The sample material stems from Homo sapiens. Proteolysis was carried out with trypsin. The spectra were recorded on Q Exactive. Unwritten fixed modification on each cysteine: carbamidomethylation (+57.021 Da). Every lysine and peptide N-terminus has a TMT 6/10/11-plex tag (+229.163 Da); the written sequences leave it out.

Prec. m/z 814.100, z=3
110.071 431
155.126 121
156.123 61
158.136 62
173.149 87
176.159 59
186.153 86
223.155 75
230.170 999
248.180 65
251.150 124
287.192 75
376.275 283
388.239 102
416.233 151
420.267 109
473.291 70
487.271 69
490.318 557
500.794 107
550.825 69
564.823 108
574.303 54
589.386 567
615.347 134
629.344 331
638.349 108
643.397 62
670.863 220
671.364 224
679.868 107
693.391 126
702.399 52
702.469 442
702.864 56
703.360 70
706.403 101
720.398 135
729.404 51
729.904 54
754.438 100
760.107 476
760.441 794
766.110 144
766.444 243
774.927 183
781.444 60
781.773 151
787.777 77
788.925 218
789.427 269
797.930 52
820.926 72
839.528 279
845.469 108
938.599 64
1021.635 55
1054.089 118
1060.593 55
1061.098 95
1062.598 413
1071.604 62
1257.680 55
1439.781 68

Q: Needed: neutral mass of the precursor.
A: The m/z less the proton mass (1.00728), all multiplied by 3, is 2439.278 Da.

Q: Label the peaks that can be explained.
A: 376.275 y1; 490.318 y2; 589.386 y3; 702.469 y4; 839.528 y5; 420.267 y5^2; 938.599 y6; 287.192 b1; 416.233 b2; 487.271 b3; 574.303 b4; 473.291 y2-17; 1021.635 y7-64; 500.794 b6-98^2; 564.823 b7-98^2; 1257.680 b8-98; 629.344 b8-98^2; 702.864 b9-98^2; 820.926 b11-98^2; 388.239 a2; 781.444 p-98^3; 110.071 imm. H; 230.170 cleaved tag; 703.360 b9-98^2 isotope; 781.773 p-98^3 isotope

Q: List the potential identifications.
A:
* GEASKS(ph)QEM(ox)VHLVNK (0.90)
* GEAS(ph)KSQEM(ox)VHLVNK (0.10)
Localization is not certain.

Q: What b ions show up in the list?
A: b1, b2, b3 and b4.

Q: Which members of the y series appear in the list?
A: y1, y2, y3, y4, y5 and y6.